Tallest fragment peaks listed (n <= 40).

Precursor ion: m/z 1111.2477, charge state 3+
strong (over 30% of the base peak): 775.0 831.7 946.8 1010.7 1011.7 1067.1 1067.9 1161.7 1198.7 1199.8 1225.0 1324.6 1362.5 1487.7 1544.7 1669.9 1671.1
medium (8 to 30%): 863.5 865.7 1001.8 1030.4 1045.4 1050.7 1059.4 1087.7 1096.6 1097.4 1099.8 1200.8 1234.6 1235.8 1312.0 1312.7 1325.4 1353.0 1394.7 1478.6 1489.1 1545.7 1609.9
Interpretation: ARLEALKTPGTWSHITEQIGMFSFTGLNPK with an M+1 precursor
Confidence in the match: 40%
Alternative assignments: ARLEALKTPGTWSHITEQIGMFSFTGLN[+0.9840]PK, probability 30%; ARLEALKTPGTWSHITEQ[+0.9840]IGMFSFTGLNPK, probability 10%
Measured neutral mass: 3330.721 Da (M+1 peak)
Interpreted peaks, assuming the first: 863.5 y8, 1198.7 y11, 1312.0 y12, 1669.9 y15, 1225.0 y22^2+, 1324.6 b12, 775.0 b14^2+, 831.7 b15^2+, 946.8 b17^2+, 1067.1 b19^2+, 1234.6 b22^2+, 1487.7 b27^2+, 1544.7 b28^2+, 865.7 b8-H2O, 1001.8 b18-H2O^2+, 1478.6 b27-H2O^2+, 1010.7 y9 or b18^2+, 1199.8 y11 isotope, 1325.4 b12 isotope

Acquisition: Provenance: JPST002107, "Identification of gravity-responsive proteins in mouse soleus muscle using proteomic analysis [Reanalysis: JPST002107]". In terms of species, the sample is from Mus musculus. Cleaved with trypsin. The measurements used LTQ Orbitrap Elite as the mass spectrometer and CID for fragmentation. Expect fragment mass errors of up to 0.5 m/z.